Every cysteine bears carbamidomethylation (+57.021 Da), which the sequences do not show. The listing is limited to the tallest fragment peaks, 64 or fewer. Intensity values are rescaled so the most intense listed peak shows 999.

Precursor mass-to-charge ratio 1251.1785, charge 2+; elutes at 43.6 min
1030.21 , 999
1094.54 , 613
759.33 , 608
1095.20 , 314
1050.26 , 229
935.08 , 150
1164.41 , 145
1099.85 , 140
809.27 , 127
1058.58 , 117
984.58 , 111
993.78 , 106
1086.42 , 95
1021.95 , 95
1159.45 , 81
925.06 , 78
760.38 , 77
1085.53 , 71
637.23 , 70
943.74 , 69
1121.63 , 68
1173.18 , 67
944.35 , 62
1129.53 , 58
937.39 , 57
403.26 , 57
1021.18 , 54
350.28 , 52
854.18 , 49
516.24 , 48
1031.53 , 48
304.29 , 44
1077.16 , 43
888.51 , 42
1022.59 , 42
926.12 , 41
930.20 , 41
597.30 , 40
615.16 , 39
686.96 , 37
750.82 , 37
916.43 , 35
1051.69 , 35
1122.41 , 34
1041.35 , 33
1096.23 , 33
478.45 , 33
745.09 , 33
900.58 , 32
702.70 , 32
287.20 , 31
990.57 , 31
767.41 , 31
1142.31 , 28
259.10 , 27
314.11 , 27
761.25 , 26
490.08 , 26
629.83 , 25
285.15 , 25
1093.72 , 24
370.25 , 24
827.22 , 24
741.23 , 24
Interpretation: ALEEPIRQIAHNAGLEGSVIVER
Estimated probability: 99%
Modified residues: none
Calculated monoisotopic mass: 2500.3398 Da
Precursor mass error: +1.1 ppm
Cleavages seen: 15 of 22
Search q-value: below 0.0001
From protein: Chaperonin GroEL (groEL, P28598)
Location: 443-465
Species: Bacillus subtilis
Precursor neutral mass: 2500.342 Da
Residues the ladder does not order: A1-L2, P5-R7, I9-A10, H11-N12, G14-L15, G17-S18
Fragment assignments: 314.11 b3 | 403.26 y3 | 516.24 y4 | 597.30 y5-H2O | 615.16 y5 | 759.33 y7 | 760.38 y7 iso1 | 809.27 b7 | 888.51 y8 | 935.08 b18-H2O++ | 937.39 b8 | 984.58 y9-NH3 or b19-H2O++ | 993.78 b19++ | 1022.59 a9 | 1030.21 y19++ | 1050.26 b9 or b20++ | 1058.58 y10 | 1094.54 y20++ | 1099.85 b21++ | 1121.63 b10 | 1129.53 y11 | 1159.45 y21++ | 1164.41 b22++

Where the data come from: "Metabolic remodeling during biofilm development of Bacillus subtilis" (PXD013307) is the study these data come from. Taxonomy: Bacillus subtilis subsp. subtilis NCIB 3610 = ATCC 6051 = DSM 10. Recorded for this sample: strain: NCIB 3610; material: pellicle biofilm cells; time: 28 h. Digestion: trypsin. Note that fragmentation was by HCD. Expect fragment mass errors of up to 0.5 m/z.